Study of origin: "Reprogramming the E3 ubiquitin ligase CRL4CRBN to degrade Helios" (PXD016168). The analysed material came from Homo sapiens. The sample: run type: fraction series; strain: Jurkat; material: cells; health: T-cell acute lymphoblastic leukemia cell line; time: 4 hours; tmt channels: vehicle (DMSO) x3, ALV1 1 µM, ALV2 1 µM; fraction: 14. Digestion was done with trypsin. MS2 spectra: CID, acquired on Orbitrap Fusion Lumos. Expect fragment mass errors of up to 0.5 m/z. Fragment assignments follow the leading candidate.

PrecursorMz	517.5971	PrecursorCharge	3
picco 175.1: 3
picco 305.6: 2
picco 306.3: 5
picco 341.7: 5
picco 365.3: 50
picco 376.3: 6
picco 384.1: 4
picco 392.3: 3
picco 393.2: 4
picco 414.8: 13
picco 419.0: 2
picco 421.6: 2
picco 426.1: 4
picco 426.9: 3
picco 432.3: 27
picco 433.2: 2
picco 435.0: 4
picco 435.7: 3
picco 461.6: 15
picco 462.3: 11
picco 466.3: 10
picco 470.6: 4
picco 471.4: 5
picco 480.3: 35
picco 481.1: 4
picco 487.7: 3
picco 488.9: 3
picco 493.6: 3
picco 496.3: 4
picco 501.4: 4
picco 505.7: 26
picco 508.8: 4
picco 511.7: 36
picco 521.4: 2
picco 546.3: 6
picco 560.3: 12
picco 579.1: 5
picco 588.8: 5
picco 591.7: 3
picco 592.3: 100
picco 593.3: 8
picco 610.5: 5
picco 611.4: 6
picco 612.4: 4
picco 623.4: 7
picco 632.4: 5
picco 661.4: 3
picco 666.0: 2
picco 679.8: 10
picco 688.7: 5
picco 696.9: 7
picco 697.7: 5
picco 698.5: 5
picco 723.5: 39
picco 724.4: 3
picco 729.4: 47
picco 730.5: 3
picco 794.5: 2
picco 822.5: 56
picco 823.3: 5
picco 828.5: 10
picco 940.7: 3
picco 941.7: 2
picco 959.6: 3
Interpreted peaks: 175.1 is y1, 365.3 is a1 or y6 2+, 393.2 is b1, 414.8 is y7 2+, 432.3 is y4, 433.2 is y4 iso1, 480.3 is y8 2+ or b6 2+, 511.7 is parent-H2O 3+, 521.4 is b2, 560.3 is b7 2+, 588.8 is b8 2+, 592.3 is y5 or b3, 632.4 is b9 2+, 679.8 is b10-H2O 2+, 723.5 is b4, 724.4 is b4 iso1, 729.4 is y6, 730.5 is y6 iso1, 822.5 is b5, 823.3 is b5 iso1, 828.5 is y7
ID: (tmt)-YQAMVHC(cam)GSIR [very strong, 99%]
Modified residues: a TMT 6/10/11-plex tag on the N-terminus and carbamidomethylation on C7
Chemical formula: C63[13C]4H108N19[15N]O18S2
Monoisotopic mass: 1549.7696 Da
Error: -0.1 ppm
Intensity explained: 68%
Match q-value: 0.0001
Source protein: GTP-binding protein 1 (GTPBP1, O00178)
Residues: 509-519
Organism: Homo sapiens